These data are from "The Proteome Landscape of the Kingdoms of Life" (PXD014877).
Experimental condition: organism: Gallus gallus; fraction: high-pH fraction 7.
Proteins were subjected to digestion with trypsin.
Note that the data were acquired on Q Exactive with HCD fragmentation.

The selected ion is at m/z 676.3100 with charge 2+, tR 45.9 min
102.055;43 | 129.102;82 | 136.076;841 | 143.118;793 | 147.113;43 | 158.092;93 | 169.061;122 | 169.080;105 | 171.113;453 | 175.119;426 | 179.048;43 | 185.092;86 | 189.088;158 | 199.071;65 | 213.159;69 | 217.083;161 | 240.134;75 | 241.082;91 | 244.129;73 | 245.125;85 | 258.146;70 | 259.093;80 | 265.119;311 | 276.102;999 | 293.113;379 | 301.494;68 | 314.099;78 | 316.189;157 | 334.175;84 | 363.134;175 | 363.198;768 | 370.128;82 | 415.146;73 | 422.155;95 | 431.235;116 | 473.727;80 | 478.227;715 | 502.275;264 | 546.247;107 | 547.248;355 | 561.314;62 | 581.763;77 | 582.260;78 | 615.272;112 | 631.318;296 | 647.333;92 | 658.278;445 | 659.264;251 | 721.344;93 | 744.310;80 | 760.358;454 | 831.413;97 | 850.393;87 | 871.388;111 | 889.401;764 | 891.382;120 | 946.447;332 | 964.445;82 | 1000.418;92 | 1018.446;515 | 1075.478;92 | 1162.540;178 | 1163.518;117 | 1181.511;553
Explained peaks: 175.119 = y(1), 431.235 = y(4), 502.275 = y(5), 631.318 = y(6), 760.358 = y(7), 889.401 = y(8), 1018.446 = y(9), 1181.511 = y(10), 171.113 = b(2), 334.175 = b(3), 158.092 = y(1)-NH3, 871.388 = y(8)-H2O, 143.118 = a(2), 241.082 = int(EE-H2O), 259.093 = int(EE), 265.119 = int(YE-CO), 293.113 = int(YE), 422.155 = int(YEE), 102.055 = imm. E, 136.076 = imm. Y
Proposed peptides:
  AVYEEEEANAAR (prob. 99%)
Mods: none
Elemental formula: C56H86N16O23
Calculated mass: 1350.6052 Da
Precursor mass error: +0.2 ppm
Matched intensity: 48%
Cleavages seen: 8 of 11
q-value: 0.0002
Species: Gallus gallus
Observed mass: 1350.605 Da